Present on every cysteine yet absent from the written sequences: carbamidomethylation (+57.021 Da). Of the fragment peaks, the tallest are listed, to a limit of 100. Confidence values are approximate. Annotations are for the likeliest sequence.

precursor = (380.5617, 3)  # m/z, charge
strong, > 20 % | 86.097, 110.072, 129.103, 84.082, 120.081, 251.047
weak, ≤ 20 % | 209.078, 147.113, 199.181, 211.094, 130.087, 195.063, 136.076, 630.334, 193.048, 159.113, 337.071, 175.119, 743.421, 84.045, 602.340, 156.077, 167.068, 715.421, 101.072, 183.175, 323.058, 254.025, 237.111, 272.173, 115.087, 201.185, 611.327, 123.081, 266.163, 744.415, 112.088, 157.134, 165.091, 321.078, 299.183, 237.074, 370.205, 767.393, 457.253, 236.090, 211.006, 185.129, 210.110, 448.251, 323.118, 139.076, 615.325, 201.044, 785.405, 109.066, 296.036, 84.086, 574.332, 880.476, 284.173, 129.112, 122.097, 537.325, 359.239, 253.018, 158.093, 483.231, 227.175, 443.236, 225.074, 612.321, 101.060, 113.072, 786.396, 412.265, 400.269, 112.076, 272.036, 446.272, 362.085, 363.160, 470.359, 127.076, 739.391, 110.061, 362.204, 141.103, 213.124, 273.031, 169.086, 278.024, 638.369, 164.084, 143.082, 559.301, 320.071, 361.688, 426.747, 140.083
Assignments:
y(1): 147.113
y(2): 284.173
y(5): 615.325
y(8)^2: 457.253
b(2): 227.175
y(1)-18: 129.103
y(1)-17: 130.087
y(2)-18: 266.163
a(2): 199.181
int(AAR): 299.183
int(LAAR): 412.265
imm K-17: 84.082
imm L/I: 86.097
imm H: 110.072
imm R-17: 112.088
imm R: 129.112
imm Y: 136.076
Rank 1: ILAARPYAHK (prob. 90%)
Elemental formula: C53H86N16O12
Precursor mass error: +1.9 ppm
Matched intensity: 46%
Cleavages seen: 4 of 9
Protein's organism: Nitrospira moscoviensis

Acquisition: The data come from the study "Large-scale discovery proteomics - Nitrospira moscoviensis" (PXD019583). Organism(s): Nitrospira moscoviensis. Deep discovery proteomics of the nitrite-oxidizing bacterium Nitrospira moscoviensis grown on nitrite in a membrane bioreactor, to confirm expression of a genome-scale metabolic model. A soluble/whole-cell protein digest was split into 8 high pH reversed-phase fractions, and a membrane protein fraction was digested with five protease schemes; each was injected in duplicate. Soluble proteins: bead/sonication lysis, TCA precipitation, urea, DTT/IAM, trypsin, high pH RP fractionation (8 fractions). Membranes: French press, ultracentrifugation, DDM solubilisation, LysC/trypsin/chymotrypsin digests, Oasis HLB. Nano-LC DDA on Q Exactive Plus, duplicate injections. Sample conditions: strain: M-1; genome: NZ_CP011801.1; material: cells; medium: NOB mineral salts medium with nitrite; setting: membrane bioreactor, steady state; extract: membrane protein fraction (DDM solubilised). Cleavage enzyme: trypsin.